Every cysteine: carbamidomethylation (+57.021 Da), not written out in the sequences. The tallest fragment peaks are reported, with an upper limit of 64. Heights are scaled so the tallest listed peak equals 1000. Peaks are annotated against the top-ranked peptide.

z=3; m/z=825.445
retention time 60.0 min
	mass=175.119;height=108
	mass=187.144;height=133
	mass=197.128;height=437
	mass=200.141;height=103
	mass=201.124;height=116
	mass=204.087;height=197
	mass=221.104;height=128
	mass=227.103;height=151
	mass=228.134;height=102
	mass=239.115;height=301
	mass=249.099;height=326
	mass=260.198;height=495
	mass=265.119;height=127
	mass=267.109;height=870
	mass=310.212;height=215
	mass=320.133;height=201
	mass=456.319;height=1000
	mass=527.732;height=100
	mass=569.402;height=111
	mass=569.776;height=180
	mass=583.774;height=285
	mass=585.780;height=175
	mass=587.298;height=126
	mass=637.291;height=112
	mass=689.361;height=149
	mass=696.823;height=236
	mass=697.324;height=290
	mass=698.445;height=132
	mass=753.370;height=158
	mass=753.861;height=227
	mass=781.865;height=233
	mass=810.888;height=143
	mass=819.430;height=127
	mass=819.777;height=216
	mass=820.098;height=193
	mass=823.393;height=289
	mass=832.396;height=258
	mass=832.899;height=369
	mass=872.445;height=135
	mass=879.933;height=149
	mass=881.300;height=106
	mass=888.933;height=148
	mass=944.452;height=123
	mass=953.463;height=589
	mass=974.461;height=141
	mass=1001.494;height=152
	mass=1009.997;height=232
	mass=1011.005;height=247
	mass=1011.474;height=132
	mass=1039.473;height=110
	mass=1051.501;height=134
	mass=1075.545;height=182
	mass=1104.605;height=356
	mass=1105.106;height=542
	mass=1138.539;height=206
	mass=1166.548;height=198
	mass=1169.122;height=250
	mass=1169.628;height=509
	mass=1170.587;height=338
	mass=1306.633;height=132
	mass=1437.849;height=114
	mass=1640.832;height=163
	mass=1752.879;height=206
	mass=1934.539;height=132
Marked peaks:
- y2 +IK, 260.20
- y4 +PV, 456.32
- y5 +L, 569.40
- y6 +E, 698.45
- y20²⁺, 1104.61
- y21²⁺ +E, 1169.12
- b2 +HE, 267.11
- b10, 1166.55
- b10²⁺, 583.77
- b12²⁺ +PE, 696.82
- b13²⁺ +L, 753.37
- b14²⁺ +G, 781.87
- b15²⁺ +T, 832.40
- b16²⁺ +I, 888.93
- b17²⁺ +E, 953.46
- b18²⁺ +L, 1010.00
- b2-H2O, 249.10
- b3-H2O, 320.13
- b15-H2O²⁺, 823.39
- b16-H2O²⁺, 879.93
- b17-H2O²⁺, 944.45
- b18-NH3²⁺, 1001.49
- a2, 239.12
- a10, 1138.54
- precursor-H2O³⁺, 819.43
- precursor-NH3³⁺, 819.78
- int. PV, 197.13
- int. PE, 227.10
- int. LPV, 310.21
- b12²⁺ iso1, 697.32
- b15²⁺ iso1, 832.90
- y20²⁺ iso1, 1105.11
- y21²⁺ iso1, 1169.63
Likeliest peptide: HEANTSRPCIPELGTIELPVIK (prob. 99%)
Monoisotopic mass: 2473.2999 Da
Matched intensity: 68%
Bonds covered: 11 of 21
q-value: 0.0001
Measured neutral mass: 2473.313 Da
Order not shown by the fragments: A3-I10, P11-E12, P19-V20, I21-K22

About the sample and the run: Proteolysis was carried out with trypsin. For these spectra the fragmentation method was HCD.